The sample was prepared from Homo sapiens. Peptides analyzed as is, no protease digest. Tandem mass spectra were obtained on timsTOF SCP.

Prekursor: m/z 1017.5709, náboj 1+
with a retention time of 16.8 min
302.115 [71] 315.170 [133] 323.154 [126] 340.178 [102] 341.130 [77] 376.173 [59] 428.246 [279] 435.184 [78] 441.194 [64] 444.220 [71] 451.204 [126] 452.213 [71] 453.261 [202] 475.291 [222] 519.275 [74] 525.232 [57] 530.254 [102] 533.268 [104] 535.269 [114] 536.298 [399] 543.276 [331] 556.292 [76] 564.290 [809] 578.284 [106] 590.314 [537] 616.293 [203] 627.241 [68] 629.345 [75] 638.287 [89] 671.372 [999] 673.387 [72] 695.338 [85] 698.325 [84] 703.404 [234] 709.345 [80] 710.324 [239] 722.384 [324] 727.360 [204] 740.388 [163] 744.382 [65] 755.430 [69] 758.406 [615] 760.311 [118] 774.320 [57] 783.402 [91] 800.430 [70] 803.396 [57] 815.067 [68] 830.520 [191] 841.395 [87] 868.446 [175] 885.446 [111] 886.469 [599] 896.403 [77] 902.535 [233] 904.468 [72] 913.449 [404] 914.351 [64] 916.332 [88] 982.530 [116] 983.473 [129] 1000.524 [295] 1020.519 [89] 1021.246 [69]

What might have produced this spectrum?
DAKLDKSQI - near certain, 99%

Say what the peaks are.
475.291: y4; 590.314: y5 +D; 703.404: y6 +L; 902.535: y8 +AK; 315.170: b3 +DAK; 428.246: b4 +L; 543.276: b5 +D; 671.372: b6 +K; 758.406: b7 +S; 886.469: b8 +Q; 740.388: b7-H2O; 868.446: b8-H2O; 1000.524: parent-NH3

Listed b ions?
b3, b4, b5, b6, b7 and b8.

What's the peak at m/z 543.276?
The peak at m/z 543.276 belongs to b5, i.e. the first 5 residues (DAKLD), charge 1+.